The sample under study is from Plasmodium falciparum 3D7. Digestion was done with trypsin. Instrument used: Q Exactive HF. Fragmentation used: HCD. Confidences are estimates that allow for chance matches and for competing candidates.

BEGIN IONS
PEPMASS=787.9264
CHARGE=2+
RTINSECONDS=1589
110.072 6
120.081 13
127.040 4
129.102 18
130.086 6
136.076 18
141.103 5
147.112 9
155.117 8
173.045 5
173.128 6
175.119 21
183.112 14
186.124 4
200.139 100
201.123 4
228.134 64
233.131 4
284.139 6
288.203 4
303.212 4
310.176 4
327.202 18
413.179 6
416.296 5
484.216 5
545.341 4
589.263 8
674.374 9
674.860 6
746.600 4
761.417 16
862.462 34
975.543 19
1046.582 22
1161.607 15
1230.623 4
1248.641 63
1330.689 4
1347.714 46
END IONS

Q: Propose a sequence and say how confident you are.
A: NIVSDALTSEEIKR (very strong)

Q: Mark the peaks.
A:
- y1, 175.12
- a2, 200.14
- b2, 228.13
- y2, 303.21
- b3-NH3, 310.18
- b3, 327.20
- y3, 416.30
- y4, 545.34
- y5, 674.37
- y6, 761.42
- y7, 862.46
- y8, 975.54
- y9, 1046.58
- y10, 1161.61
- y11-H2O, 1230.62
- y11, 1248.64
- y12-NH3, 1330.69
- y12, 1347.71

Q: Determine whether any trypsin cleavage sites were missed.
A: Missed cleavage count: 1; located after K13.

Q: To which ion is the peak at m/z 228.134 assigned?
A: The ion observed at m/z 228.134 is b2. It represents the first 2 residues (NI), charge 1+.

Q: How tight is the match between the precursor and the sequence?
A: Against the calculated m/z of 787.9229, the error is +4.5 ppm.